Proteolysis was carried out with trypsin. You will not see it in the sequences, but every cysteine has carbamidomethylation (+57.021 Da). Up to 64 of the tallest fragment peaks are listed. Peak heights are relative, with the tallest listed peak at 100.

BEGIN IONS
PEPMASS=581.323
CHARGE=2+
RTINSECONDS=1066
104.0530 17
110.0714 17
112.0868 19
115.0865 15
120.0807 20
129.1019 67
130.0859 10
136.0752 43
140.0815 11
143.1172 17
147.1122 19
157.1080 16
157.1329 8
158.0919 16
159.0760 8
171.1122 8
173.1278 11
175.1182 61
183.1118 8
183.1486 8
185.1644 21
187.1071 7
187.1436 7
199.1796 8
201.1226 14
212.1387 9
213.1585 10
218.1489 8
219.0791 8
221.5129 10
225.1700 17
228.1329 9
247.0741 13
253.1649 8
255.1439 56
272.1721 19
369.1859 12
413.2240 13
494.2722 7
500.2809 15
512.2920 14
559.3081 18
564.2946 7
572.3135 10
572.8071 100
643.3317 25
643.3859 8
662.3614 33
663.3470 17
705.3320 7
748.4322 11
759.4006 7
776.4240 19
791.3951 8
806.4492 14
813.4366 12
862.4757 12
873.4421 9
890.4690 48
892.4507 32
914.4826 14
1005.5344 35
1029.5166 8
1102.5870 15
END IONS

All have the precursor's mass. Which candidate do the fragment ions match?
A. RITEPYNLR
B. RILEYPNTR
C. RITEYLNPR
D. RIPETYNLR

C

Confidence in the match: near certain, 99%
Interpreted peaks: y1 175.12, y2 272.17, y5 662.36, y6 791.40, y7 892.45, y8 1005.53, b4 500.28, b5 663.35, b6 776.42, b7 890.47, b8^2 494.27, y1-18 157.11, y1-17 158.09, y2-17 255.14, y3-17 369.19, b2-17 253.16, b6-17 759.40, b7-17 873.44, a6 748.43, a7 862.48, prec-18^2 572.31, prec-17^2 572.81, LN internal 228.13, imm(R-17) 112.09, imm(Y) 136.08